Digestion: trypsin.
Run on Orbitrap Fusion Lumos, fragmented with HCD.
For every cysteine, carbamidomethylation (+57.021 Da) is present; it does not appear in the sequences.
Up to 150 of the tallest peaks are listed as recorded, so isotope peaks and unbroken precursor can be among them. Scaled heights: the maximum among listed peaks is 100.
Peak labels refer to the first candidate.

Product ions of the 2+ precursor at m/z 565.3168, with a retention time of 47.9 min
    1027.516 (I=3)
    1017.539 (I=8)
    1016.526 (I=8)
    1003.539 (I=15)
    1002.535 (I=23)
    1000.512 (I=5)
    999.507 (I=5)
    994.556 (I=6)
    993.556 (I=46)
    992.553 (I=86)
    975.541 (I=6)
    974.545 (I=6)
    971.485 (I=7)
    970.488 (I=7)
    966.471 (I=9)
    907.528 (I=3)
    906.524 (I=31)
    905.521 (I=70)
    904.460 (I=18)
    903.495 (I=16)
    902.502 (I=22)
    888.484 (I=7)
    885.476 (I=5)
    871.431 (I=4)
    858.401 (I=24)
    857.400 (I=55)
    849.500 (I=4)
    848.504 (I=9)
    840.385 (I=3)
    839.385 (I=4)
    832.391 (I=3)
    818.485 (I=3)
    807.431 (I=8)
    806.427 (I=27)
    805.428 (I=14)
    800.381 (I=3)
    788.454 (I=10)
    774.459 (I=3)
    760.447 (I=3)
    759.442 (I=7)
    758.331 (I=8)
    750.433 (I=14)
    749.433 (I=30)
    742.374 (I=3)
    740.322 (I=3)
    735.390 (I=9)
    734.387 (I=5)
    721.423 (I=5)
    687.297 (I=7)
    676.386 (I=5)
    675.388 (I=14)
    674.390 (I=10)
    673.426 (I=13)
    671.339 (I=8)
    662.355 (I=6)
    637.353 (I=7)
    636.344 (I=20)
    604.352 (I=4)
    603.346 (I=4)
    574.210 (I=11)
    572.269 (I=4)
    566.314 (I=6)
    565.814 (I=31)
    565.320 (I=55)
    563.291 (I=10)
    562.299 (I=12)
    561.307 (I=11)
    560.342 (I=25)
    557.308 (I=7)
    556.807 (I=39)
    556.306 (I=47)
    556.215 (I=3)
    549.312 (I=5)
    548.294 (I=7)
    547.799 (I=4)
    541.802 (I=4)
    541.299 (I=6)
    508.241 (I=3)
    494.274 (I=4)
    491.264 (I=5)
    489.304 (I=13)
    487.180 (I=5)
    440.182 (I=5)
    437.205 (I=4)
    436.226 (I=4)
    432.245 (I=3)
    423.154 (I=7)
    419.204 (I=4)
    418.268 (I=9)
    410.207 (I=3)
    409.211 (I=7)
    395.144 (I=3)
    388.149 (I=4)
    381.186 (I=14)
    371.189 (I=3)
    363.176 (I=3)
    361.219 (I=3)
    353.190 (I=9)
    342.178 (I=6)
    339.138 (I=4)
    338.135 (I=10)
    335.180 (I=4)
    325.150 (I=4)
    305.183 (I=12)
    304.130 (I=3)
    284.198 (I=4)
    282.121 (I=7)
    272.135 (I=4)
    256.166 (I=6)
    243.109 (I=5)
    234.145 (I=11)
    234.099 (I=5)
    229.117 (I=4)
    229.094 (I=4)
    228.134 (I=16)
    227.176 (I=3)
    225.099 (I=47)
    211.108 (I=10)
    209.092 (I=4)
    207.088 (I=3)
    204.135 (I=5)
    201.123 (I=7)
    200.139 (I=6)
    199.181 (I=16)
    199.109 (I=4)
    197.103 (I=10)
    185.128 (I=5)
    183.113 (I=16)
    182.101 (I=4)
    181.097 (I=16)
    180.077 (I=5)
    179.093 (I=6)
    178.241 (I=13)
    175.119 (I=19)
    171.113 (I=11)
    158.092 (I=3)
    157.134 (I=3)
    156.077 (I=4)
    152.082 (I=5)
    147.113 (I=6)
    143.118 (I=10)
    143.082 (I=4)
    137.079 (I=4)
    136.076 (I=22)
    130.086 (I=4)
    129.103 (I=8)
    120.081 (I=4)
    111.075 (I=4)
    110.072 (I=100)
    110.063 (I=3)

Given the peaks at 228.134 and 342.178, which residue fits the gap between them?
Gap: 114.044 | Match: asparagine (N) | Residue mass: 114.043

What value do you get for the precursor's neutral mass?
1128.619 Da = 2 × (m/z − 1.00728).

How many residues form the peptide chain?
The peptide is 11 residues long.

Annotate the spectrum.
147.113 (y1 +K), 234.145 (y2 +S), 305.183 (y3 +A), 418.268 (y4 +L), 489.304 (y5 +A), 560.342 (y6 +A), 673.426 (y7 +L), 788.454 (y8 +D), 902.502 (y9 +N), 228.134 (b2 +LN), 342.178 (b3 +N), 129.103 (y1-H2O), 130.086 (y1-NH3), 885.476 (y9-NH3), 999.507 (y10-NH3), 211.108 (b2-NH3), 325.150 (b3-NH3), 440.182 (b4-NH3), 200.139 (a2), 556.306 (p-H2O^2+), 556.807 (p-H2O^2+ iso1), 557.308 (p-H2O^2+ iso2), 1000.512 (y10-NH3 iso1)

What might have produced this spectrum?
LNNDLAALASK
Posterior probability: 99%
Probably mixed in: HSGVISLFNR (2+), giving 175.119 (y1), 225.099 (b2), 282.121 (b3), 381.186 (b4), 494.274 (b5), 549.312 (y4), 636.344 (y5), 749.433 (y6), 848.504 (y7), 905.521 (y8), 992.553 (y9)